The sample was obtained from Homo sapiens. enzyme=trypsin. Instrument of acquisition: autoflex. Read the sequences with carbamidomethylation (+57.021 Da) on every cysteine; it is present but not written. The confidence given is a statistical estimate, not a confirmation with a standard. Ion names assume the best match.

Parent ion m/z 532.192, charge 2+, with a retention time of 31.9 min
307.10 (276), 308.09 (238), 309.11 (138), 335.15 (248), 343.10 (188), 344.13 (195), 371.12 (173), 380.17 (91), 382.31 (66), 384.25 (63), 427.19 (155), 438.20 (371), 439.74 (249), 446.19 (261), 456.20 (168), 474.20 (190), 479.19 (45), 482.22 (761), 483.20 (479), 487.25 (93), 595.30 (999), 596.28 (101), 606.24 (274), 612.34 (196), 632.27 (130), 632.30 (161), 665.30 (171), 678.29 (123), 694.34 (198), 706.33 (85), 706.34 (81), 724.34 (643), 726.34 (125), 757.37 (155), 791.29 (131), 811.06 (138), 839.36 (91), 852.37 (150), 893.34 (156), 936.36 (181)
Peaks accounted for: 335.15 is y2, 482.22 is y3, 595.30 is y4, 724.34 is y5, 839.36 is y6, 706.34 is y5-H2O, 371.12 is b4-H3PO4, 483.20 is precursor-H3PO4++
Assignment: GS[Phospho]DEIFCR (prob. 0.99)
Monoisotopic mass: 1062.3842 Da | Species: Homo sapiens